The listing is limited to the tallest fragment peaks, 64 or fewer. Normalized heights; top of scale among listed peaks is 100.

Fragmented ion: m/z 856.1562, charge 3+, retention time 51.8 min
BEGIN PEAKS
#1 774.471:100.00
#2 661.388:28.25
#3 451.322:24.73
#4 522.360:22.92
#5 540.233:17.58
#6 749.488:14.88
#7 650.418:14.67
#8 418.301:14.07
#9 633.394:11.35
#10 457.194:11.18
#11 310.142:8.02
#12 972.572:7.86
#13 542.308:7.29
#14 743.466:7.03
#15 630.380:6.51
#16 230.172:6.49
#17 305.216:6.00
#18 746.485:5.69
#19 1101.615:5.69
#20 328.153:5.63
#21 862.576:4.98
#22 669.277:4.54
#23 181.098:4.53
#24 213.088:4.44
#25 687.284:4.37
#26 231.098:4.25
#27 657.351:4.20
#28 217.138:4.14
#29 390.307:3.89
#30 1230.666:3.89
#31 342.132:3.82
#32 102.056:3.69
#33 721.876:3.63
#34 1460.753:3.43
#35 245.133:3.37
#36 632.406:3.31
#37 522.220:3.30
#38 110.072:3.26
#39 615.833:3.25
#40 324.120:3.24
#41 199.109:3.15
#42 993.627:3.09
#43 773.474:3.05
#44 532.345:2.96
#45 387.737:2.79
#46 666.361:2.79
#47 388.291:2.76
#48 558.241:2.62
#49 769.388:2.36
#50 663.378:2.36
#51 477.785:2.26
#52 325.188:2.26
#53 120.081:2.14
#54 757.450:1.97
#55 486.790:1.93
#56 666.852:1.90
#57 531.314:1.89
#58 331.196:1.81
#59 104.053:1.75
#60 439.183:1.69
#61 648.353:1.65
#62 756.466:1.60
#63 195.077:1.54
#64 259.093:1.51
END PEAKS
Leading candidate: (+304.21)-INELPTEETEIMIVQAK(+304.21) (90%)
PTMs: a TMTpro tag on the N-terminus and a TMTpro tag on K17
Chemical formula: C101[13C]14H194N22[15N]4O36S
Theoretical neutral mass: 2565.4221 Da
Mass error: +9.6 ppm
Matched intensity: 74%
Bonds covered: 13 of 16
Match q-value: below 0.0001
Protein match: Bromodomain-containing protein 4 (Brd4, Q9ESU6)
Order taken from the database: P5-T6, T9-E10, I11-M12
Peak assignments: 451.32 y1 | 522.36 y2 | 650.42 y3 | 749.49 y4 | 862.58 y5 | 418.30 b1 | 532.35 b2 | 661.39 b3 | 774.47 b4 | 972.57 b6 | 1101.62 b7 | 1230.67 b8 | 1460.75 b10 | 632.41 y3-H2O | 756.47 b4-H2O | 757.45 b4-NH3 | 390.31 a1 | 633.39 a3 | 181.10 int(PT-H2O) | 199.11 int(PT) | 213.09 int(TE-H2O) | 217.14 int(IM-CO) | 231.10 int(TE) | 245.13 int(IM) | 259.09 int(EE) | 310.14 int(PTE-H2O) | 328.15 int(PTE) | 457.19 int(PTEE) | 558.24 int(PTEET) | 687.28 int(PTEETE) | 102.06 imm E | 104.05 imm M | 305.22 tag ion

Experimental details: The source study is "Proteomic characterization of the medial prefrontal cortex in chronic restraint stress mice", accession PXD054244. organism=Mus musculus. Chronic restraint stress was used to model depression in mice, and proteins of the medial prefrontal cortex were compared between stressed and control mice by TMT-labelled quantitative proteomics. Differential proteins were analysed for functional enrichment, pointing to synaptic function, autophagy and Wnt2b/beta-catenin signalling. Enzyme: trypsin. The mass spectrometer used for acquisition was Orbitrap Fusion Lumos.